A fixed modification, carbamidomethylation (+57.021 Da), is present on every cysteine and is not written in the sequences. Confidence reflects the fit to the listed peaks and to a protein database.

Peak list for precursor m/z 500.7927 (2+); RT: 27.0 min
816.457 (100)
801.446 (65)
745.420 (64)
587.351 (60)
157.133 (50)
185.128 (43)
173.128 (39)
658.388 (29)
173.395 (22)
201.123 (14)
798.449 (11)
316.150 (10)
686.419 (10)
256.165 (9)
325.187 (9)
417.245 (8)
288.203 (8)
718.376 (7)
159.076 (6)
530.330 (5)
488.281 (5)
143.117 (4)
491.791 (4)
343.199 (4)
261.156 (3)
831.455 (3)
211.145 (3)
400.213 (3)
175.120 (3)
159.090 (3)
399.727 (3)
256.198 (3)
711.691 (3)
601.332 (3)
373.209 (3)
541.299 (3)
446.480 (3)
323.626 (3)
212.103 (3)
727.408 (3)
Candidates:
* ALASAGIEIR: high, 99%
PTMs: none
Theoretical neutral mass: 999.5713 Da
Precursor error: -0.4 ppm
Intensity explained: 66%
Interpreted peaks:
816.457 (100) y8
801.446 (65) ?
745.420 (64) y7
587.351 (60) y5
157.133 (50) a2
185.128 (43) b2
173.128 (39) ?
658.388 (29) y6
173.395 (22) ?
201.123 (14) ?
798.449 (11) y8-H2O
316.150 (10) ?
686.419 (10) ?
256.165 (9) b3
325.187 (9) b4-H2O
417.245 (8) y3
288.203 (8) y2
718.376 (7) ?
159.076 (6) AS internal
530.330 (5) y4
488.281 (5) ?
143.117 (4) ?
491.791 (4) prec-H2O 2+
343.199 (4) b4
261.156 (3) ?
831.455 (3) ?
211.145 (3) ?
400.213 (3) ?
175.120 (3) y1
159.090 (3) ?
399.727 (3) y8-H2O 2+
256.198 (3) ?
711.691 (3) ?
601.332 (3) ?
373.209 (3) ?
541.299 (3) ?
446.480 (3) ?
323.626 (3) ?
212.103 (3) ?
727.408 (3) y7-H2O
Further peaks fit a co-eluting peptide: SLDVVNLNK (2+, m/z 501.28): 201.123 is b2 | 261.156 is y2 | 316.150 is b3 | 488.281 is y4 | 686.419 is y6 | 801.446 is y7

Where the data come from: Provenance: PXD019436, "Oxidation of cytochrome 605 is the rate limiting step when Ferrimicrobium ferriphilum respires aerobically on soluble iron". Organism(s): Ferrimicrobium acidiphilum DSM 19497. Sample conditions: run type: fraction series; strain: DSM 19497; material: cells; fraction: basic reverse phase fraction 08. Proteolytic enzyme: trypsin. Instrument: Orbitrap Fusion; fragmentation: HCD.